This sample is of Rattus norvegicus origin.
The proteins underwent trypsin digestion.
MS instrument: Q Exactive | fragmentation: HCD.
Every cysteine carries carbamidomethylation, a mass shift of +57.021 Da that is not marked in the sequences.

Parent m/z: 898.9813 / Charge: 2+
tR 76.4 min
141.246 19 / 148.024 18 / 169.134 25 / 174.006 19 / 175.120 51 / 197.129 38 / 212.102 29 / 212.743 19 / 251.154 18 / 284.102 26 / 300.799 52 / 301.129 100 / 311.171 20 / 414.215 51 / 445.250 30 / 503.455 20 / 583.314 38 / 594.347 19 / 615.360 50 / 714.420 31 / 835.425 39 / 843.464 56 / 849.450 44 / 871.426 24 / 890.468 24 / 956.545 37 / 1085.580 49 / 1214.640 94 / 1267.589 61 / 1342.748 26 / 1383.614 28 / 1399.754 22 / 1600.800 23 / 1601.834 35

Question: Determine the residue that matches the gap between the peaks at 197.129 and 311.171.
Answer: It works out to 114.042, which fits asparagine (N) (residue mass 114.043).

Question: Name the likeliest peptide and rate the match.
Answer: VPNSGKEEIEVAVQAAR (confidence 99%)

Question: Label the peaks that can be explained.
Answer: 169.134 a2, 175.120 y1, 197.129 b2, 212.102 int PN, 311.171 b3, 445.250 y4, 583.314 b6, 615.360 y6, 714.420 y7, 843.464 y8, 849.450 y16 2+, 890.468 p-NH3 2+, 956.545 y9, 1085.580 y10, 1214.640 y11, 1342.748 y12, 1399.754 y13, 1600.800 y15

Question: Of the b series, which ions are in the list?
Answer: b2, b3 and b6.

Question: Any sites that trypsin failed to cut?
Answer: Uncut after K6; total 1.

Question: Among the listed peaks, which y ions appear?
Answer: y1, y4, y6, y7, y8, y9, y10, y11, y12, y13, y15 and y16.

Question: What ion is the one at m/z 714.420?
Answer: The signal at m/z 714.420 is annotated y7: the last 7 residues (VAVQAAR), charge 1+.